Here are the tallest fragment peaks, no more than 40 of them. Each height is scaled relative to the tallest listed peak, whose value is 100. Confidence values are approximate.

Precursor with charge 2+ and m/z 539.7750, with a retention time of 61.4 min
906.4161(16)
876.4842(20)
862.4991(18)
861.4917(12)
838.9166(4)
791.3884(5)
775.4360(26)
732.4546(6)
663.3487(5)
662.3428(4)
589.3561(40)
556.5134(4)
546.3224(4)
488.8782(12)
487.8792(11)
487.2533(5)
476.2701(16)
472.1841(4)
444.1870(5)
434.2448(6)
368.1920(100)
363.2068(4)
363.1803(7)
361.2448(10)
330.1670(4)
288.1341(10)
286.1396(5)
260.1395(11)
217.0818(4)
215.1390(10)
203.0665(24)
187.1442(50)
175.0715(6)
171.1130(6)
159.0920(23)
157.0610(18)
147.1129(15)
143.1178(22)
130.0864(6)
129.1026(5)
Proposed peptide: SDTWLDTIK, 99%
Modifications: none | Calculated mass: 1077.5342 Da | Precursor mass error: +1.1 ppm | Intensity explained: 36% | Bonds covered: 6 of 8 | Organism: Candidatus Thiodictyon | Precursor neutral mass: 1077.535 Da | Order not shown by the fragments: S1-D2, T7-I8
Annotated peaks: y1-H2O (129.1026); y1-NH3 (130.0864); y1 (147.1129); imm. W (159.0920); a2 (175.0715); b2 (203.0665); int. LDT (330.1670); y3 (361.2448); b4-H2O (472.1841); y4 (476.2701); y8-H2O^2 (487.2533); y5 (589.3561); y6 (775.4360); y7 (876.4842)

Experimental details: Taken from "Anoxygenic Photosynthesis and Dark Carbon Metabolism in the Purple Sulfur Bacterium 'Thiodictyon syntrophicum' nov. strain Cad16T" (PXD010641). The sample analysed here came from Candidatus Thiodictyon syntrophicum str. Cad16. The sample was digested using trypsin. Instrument used: Q Exactive. Fragmentation used: HCD.